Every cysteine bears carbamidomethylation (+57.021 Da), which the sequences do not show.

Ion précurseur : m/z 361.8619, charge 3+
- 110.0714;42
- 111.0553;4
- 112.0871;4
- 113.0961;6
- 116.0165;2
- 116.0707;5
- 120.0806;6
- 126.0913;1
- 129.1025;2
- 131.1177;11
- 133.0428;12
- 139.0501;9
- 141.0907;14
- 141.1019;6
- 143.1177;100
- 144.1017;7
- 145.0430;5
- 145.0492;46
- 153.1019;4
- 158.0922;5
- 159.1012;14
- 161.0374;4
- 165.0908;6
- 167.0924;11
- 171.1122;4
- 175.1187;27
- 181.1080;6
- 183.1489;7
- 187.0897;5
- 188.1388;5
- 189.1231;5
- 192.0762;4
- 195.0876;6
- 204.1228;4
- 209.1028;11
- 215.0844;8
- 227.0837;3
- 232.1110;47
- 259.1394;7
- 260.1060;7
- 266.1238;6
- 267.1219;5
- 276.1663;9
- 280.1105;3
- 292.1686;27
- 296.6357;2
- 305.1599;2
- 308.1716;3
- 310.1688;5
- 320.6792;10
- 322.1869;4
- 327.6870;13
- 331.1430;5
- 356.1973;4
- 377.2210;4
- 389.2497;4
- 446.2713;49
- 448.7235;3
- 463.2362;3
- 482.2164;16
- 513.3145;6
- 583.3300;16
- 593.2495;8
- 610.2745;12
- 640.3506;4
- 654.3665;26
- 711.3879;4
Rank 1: CLRAQNPPK (likely, 75%)
Precursor neutral mass: 1082.564 Da
Annotation:
112.09  imm R-NH3
129.10  y1-H2O
133.04  a1
171.11  y3++
292.17  y5++
327.69  y6++
356.20  parent-NH3+++
583.33  y5
654.37  y6

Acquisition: The sample was prepared from Rattus norvegicus. Digestion protease: trypsin.